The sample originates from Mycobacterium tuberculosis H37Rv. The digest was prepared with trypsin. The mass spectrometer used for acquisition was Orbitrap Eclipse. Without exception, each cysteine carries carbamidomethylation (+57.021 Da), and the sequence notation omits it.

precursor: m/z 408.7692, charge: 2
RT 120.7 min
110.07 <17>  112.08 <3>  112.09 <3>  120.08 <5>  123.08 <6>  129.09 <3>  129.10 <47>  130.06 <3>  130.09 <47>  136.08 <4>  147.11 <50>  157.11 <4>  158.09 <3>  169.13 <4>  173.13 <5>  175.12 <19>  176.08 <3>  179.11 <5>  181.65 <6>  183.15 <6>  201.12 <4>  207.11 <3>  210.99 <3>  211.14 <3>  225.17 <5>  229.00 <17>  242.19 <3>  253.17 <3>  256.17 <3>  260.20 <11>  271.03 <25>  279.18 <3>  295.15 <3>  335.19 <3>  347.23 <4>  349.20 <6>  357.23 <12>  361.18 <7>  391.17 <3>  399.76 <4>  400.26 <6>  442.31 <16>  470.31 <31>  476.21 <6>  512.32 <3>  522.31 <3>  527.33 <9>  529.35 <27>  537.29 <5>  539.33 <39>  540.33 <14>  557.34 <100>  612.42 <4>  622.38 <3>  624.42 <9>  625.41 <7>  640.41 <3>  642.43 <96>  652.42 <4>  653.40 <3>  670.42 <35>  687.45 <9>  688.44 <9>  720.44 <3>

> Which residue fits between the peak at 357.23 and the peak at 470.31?
A gap of 113.08 fits leucine or isoleucine (L/I), residue mass 113.08.

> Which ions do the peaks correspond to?
557.34 b5 | 642.43 a6 | 147.11 y1 | 129.10 y1-H2O | 130.09 y1-NH3 | 539.33 b5-H2O | 670.42 b6 | 470.31 b4 | 529.35 a5 | 442.31 a4 | 357.23 b3 | 260.20 y2 | 400.26 prec-NH3²⁺ | 173.13 int IS-CO | 652.42 b6-H2O | 347.23 y3 | 399.76 prec-H2O²⁺ | 201.12 int IS | 112.09 imm. R-NH3 | 253.17 b2-NH3 | 279.18 b5²⁺ | 653.40 b6-NH3

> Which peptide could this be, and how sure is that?
RISLSLK (confidence 0.95)